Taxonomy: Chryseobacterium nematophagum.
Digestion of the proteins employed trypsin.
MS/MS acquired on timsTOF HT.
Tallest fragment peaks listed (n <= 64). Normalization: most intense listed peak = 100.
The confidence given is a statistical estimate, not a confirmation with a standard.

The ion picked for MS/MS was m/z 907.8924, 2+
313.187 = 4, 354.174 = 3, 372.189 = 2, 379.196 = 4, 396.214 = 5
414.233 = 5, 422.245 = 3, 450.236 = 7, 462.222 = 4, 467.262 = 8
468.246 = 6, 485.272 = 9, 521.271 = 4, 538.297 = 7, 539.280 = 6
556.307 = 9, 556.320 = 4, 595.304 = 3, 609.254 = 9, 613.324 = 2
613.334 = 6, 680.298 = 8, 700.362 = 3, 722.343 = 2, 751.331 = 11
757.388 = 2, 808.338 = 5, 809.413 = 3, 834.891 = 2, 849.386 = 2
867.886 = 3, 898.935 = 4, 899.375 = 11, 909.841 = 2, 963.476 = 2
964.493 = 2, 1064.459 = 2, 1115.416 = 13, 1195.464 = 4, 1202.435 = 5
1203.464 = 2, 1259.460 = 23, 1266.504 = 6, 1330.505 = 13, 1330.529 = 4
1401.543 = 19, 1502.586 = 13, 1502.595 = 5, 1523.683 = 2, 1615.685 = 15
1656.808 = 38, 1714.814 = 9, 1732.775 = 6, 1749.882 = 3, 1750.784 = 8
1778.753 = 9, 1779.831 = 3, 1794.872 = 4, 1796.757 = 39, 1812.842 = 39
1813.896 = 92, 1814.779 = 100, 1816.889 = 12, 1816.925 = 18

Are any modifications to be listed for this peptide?
Yes. To report: carbamidomethylation on C10, oxidation on M11 and oxidation on M14.

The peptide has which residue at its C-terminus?
K = lysine.

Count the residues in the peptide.
The peptide is 18 residues long.

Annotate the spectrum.
y4 462.22, y5 609.25, y6 680.30, y7 751.33, y10 1115.42, y11 1202.44, y12 1259.46, y13 1330.51, y14 1401.54, y15 1502.60, y16 1615.69, y16^2+ 808.34, b3 313.19, b4 414.23, b5 485.27, b6 556.31, b7 613.33, b8 700.36, b9 757.39, b11 1064.46, y12-CH4SO 1195.46, y13-CH4SO 1266.50, b5-H2O 467.26, b5-NH3 468.25, b6-H2O 538.30, b6-NH3 539.28, precursor-NH3^2+ 899.38, precursor 1814.78

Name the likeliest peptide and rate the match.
{"QAITAAGSGC[+57.0215]M[+15.9949]AAM[+15.9949]DAEK": 0.99}

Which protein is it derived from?
Thioredoxin reductase (trxB, A0A3M7TGU9), residues 290 to 307.

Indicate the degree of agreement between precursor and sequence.
Theoretical m/z 907.8895; mass error +3.2 ppm.

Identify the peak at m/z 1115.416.
The annotation at m/z 1115.416 is y10, which stands for the last 10 residues (GCMAAMDAEK), charge 1+.

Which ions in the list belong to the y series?
y4, y5, y6, y7, y10, y11, y12, y13, y14, y15 and y16.